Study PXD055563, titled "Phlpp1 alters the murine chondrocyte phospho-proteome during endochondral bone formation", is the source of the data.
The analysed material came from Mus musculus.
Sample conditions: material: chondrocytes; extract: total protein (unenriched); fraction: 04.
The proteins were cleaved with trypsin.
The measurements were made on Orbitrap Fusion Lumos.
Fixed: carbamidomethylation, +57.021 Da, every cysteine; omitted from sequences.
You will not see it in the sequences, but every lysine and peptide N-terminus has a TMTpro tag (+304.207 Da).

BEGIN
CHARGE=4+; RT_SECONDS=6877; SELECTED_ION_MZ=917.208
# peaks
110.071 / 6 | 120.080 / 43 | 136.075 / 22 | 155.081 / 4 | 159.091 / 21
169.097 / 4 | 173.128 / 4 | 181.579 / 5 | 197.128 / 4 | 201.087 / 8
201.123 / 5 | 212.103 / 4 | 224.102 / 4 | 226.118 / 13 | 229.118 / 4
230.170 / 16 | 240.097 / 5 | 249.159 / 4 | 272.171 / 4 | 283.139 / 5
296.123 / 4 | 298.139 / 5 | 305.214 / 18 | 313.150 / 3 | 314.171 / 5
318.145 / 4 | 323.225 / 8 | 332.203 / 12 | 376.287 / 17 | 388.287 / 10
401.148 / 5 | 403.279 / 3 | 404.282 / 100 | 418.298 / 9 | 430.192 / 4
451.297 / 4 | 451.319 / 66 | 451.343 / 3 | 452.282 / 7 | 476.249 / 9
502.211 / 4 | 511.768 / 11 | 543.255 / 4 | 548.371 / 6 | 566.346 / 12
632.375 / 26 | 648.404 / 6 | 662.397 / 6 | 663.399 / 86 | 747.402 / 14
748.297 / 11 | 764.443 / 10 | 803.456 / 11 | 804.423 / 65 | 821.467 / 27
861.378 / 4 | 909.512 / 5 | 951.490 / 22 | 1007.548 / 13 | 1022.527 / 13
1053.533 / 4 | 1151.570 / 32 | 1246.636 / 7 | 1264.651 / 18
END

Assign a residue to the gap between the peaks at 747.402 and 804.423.
Spacing 57.021 -> glycine (G), residue mass 57.021.

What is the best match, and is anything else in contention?
  VPMN[Deamidated]GFAELYGSNGPQSFTVEQWGTPDK, 0.99

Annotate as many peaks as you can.
| m/z | ion |
|---|---|
| 451.319 | y1 +K |
| 566.346 | y2 +D |
| 663.399 | y3 +P |
| 332.203 | y3^2 |
| 764.443 | y4 +T |
| 821.467 | y5 +G |
| 1007.548 | y6 +W |
| 404.282 | b1 +V |
| 632.375 | b3 +PM |
| 747.402 | b4 +N[Deamidated] |
| 804.423 | b5 +G |
| 951.490 | b6 +F |
| 1022.527 | b7 +A |
| 1151.570 | b8 +E |
| 1264.651 | b9 +L |
| 803.456 | y5-H2O |
| 1246.636 | b9-H2O |
| 376.287 | a1 |
| 155.081 | internal-GP |
| 173.128 | internal-TV-CO |
| 201.087 | internal-AE |
| 201.123 | internal-TV |
| 226.118 | internal-PQ |
| 229.118 | internal-VE |
| 283.139 | internal-GPQ |
| 313.150 | internal-PQS |
| 314.171 | internal-AEL |
| 401.148 | internal-PMN[Deamidated]G |
| 543.255 | internal-VEQW |
| 120.080 | Imm-F |
| 136.075 | Imm-Y |
| 159.091 | Imm-W |
| 305.214 | cleaved tag |